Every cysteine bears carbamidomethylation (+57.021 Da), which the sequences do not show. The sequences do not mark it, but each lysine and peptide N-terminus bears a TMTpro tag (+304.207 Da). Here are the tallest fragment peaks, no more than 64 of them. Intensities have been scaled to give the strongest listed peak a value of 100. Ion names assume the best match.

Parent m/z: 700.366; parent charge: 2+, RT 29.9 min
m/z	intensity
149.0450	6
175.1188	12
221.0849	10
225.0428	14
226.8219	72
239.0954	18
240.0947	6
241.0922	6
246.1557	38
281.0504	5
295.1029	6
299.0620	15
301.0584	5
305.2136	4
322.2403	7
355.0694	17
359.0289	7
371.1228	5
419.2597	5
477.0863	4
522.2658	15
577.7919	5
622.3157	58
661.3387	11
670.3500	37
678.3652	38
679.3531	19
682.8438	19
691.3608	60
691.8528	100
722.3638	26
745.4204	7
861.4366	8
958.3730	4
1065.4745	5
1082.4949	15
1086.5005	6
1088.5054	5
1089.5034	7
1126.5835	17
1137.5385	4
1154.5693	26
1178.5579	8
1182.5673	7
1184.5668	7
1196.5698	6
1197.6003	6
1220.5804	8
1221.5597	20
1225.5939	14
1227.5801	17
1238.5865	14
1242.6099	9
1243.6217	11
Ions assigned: y1 at 175.12, y2 at 246.16, intact tag at 305.21, b1 at 419.26, y4 at 522.27, b7 2+ at 577.79, y5-NH3 at 661.34, y5 at 678.37, p-H2O 2+ at 691.36, p-NH3 2+ at 691.85, b4 at 722.36, b5-NH3 at 861.44, a7 at 1126.58, b7-NH3 at 1137.54, b7 at 1154.57
Candidates:
  NTSDRFEAR (95%)
Formula: C52[13C]7H95N17[15N]2O20
Bond coverage: 5 of 8

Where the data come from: Protease used: trypsin. The spectra were recorded on Orbitrap Fusion Lumos.